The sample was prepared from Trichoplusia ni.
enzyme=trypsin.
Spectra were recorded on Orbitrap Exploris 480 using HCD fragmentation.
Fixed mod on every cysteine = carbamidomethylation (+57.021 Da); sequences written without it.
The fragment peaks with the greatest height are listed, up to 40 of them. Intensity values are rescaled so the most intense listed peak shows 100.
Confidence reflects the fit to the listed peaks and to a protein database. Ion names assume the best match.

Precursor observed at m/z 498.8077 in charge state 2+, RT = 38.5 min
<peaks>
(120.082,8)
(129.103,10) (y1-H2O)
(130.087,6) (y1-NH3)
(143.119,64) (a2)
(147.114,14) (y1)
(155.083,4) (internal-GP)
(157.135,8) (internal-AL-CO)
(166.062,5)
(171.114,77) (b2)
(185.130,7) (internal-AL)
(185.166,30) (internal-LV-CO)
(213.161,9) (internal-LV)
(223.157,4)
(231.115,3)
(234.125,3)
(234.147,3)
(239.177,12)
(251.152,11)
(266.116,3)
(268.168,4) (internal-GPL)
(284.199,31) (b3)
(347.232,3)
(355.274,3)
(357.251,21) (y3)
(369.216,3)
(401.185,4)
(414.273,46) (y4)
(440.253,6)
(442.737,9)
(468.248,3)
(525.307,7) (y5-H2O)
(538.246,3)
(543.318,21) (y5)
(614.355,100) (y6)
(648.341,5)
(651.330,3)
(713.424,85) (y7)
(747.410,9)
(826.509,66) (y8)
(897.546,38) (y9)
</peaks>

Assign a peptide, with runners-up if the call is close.
VALVAEGPLK (secure)